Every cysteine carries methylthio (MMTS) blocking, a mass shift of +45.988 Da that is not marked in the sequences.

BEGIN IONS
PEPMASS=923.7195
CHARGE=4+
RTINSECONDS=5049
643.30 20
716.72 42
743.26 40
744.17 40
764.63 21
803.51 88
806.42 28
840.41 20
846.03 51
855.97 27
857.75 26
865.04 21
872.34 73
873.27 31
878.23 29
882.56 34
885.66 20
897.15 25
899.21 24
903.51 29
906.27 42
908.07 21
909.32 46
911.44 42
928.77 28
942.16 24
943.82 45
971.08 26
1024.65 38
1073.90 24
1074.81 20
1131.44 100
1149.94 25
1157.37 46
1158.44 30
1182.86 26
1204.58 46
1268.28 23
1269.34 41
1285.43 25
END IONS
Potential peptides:
1. LNKPFLFDTKPLIVQYEVNFQN[Deamidated]GIECGGAYVK, probability 75%
What each peak is: 643.30 -> y12 2+; 743.26 -> y7; 764.63 -> b13 2+; 846.03 -> b21 3+; 872.34 -> y8; 873.27 -> y8 isotope; 878.23 -> b15 2+ or b22-H2O 3+; 1073.90 -> b18 2+ or y19-H2O 2+; 1157.37 -> y11; 1158.44 -> y11 isotope; 1182.86 -> b31 3+; 1204.58 -> b10; 1268.28 -> b21 2+; 1285.43 -> y12

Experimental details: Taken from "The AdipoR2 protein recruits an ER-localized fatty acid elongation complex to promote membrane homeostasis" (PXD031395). The study's record names Caenorhabditis elegans and Homo sapiens. The peptides come from proteins digested with trypsin. Fragmented using CID. Fragment m/z values are accurate only to about 0.5.